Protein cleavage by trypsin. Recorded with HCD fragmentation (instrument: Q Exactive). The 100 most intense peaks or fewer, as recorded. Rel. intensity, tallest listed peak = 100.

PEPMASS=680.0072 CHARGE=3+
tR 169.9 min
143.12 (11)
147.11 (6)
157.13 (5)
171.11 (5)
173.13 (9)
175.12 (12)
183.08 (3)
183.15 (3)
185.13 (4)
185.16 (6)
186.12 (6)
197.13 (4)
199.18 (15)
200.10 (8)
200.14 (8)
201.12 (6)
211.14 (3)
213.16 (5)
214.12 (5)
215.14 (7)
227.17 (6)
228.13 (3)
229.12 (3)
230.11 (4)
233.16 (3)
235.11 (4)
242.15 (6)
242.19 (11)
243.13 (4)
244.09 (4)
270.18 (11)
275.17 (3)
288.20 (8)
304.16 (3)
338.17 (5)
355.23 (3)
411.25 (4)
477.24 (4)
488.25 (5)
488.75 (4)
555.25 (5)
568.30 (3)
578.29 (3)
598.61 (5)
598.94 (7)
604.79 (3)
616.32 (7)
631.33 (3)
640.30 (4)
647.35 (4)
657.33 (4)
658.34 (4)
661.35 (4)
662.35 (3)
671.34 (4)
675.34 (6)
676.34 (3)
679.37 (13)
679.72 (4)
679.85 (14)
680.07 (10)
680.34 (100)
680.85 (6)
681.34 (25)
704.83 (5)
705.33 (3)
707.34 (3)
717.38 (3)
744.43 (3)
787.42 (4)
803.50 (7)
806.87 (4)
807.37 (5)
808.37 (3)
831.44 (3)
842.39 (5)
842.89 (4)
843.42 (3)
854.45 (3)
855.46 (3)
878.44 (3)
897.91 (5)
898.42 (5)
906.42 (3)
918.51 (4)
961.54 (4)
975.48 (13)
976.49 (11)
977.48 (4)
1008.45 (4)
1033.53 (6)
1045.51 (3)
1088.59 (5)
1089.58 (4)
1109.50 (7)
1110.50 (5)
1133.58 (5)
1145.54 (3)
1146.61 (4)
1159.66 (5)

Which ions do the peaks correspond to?
175.12 → y1 +R
707.34 → y5
1008.45 → y8 +AET
1109.50 → y9 +T
555.25 → y9 2+
604.79 → y10 2+ +V
640.30 → y11 2+ +A
704.83 → y12 2+ +E
806.87 → y14 2+ +GF
842.39 → y15 2+ +A
906.42 → y16 2+ +Q
227.17 → b2 +LI
355.23 → b3 +Q
1045.51 → y9-CH4SO
897.91 → y16-NH3 2+
199.18 → a2
705.33 → y12 2+ iso1
807.37 → y14 2+ iso1
842.89 → y15 2+ iso1
1110.50 → y9 iso1

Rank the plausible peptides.
LIQAGFEAVTAETHFM(ox)TR (99%)

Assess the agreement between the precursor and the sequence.
The calculated value is m/z 680.0069, and the resulting error is +0.4 ppm.

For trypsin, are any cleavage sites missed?
There are none.

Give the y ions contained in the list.
y1, y5, y8, y9, y10, y11, y12, y14, y15 and y16.

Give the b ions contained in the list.
b2 and b3.